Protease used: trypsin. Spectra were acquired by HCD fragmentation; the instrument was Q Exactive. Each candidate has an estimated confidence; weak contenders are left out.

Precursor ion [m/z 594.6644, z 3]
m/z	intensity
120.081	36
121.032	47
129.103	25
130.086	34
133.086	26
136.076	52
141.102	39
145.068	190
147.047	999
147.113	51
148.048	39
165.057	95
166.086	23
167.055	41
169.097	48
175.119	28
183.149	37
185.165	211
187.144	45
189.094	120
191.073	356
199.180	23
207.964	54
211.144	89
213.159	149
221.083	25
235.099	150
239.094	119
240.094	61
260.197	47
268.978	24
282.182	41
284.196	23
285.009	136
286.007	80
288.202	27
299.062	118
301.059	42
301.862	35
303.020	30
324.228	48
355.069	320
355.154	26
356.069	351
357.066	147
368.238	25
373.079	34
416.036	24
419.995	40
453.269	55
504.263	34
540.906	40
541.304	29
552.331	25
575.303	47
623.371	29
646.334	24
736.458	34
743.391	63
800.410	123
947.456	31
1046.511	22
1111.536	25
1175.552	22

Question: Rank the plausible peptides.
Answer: LVAPLIEVM[Oxidation]GPAADELK (prob. 99%)

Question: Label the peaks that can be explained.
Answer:
129.103  y1-18
130.086  y1-17
147.113  y1
185.165  a2
213.159  b2
260.197  y2
284.196  b3
504.263  y4
575.303  y5
646.334  y6
736.458  b7
743.391  y7
800.410  y8
947.456  y9
1046.511  y10
1175.552  y11

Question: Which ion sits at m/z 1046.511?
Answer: The ion y10 accounts for m/z 1046.511: the last 10 residues (VMGPAADELK), charge 1+.

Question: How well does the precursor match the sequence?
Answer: Error +3.9 ppm vs. calculated m/z 594.6621.

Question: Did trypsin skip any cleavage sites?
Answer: Zero.